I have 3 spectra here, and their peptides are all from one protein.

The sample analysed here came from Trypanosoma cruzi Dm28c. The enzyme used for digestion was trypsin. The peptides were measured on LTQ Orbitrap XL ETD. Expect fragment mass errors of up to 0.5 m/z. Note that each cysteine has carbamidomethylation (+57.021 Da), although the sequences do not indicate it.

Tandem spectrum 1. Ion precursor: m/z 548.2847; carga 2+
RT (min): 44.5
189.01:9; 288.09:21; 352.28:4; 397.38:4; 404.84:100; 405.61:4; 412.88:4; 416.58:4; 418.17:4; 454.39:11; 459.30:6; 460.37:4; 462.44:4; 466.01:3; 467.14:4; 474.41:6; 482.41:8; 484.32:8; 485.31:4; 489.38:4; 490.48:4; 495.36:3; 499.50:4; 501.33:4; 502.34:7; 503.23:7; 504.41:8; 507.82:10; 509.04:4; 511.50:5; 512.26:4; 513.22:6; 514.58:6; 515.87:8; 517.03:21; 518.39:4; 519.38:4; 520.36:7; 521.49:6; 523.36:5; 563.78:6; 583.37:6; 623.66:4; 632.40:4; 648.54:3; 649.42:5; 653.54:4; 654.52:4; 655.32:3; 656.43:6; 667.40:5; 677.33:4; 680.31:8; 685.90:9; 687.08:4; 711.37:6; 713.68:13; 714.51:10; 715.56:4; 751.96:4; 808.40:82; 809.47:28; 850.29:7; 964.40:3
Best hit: MGVPGAVQSHL (confident)
Explained peaks:
mz,ion
189.01,b2
288.09,b3
404.84,y8^2
454.39,y9^2
484.32,y4
513.22,b6
583.37,y5
711.37,y7
808.40,y8
809.47,y8 13C

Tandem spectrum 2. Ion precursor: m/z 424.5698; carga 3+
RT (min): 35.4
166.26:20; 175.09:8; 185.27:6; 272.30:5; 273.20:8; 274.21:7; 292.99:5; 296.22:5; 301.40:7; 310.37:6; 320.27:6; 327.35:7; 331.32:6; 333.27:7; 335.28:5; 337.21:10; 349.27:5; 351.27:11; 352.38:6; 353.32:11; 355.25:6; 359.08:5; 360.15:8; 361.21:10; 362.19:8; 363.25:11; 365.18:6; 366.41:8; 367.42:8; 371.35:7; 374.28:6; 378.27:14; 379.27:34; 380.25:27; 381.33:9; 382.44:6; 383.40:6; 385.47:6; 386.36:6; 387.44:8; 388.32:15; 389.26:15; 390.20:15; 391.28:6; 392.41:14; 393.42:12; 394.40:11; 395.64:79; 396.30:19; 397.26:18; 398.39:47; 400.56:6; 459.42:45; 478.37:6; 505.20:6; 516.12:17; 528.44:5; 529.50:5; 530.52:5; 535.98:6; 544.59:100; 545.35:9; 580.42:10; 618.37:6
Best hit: SPGISVEEAVKR (fairly confident)
Explained peaks:
mz,ion
175.09,y1
337.21,b4-18
355.25,b4
366.41,y6^2
395.64,y11^3
459.42,y8^2
516.12,y9^2
544.59,y10^2

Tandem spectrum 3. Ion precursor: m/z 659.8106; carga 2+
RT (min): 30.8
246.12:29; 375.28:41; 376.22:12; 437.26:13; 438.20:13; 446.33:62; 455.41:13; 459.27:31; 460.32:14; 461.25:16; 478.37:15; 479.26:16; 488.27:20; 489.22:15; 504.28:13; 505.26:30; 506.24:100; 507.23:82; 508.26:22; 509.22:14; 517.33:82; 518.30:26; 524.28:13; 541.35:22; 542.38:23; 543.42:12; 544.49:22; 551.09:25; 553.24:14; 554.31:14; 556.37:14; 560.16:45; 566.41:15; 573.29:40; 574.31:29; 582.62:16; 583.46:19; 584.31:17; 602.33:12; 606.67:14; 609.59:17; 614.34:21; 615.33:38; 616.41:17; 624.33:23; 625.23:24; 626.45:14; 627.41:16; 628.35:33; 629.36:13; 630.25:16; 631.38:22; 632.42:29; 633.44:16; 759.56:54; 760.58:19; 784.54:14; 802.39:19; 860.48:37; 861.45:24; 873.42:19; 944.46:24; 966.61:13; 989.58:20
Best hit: AEEETLEAAEAR (confident)
Explained peaks:
mz,ion
246.12,y2
375.28,y3
376.22,y3 13C
446.33,y4
459.27,b4
517.33,y5
518.30,y5 13C
560.16,b5 or y10^2
624.33,y11^2
759.56,y7
760.58,y7 13C
802.39,b7
860.48,y8
861.45,y8 13C
873.42,b8
944.46,b9
989.58,y9

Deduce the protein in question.
Alkylglycerone-phosphate synthase (TCDM_06263, V5BCB2).

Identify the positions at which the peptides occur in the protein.
SPGISVEEAVKR (65-76), AEEETLEAAEAR (582-593), MGVPGAVQSHL (603-613).

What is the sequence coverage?
6%, that is 35 of 613 residues.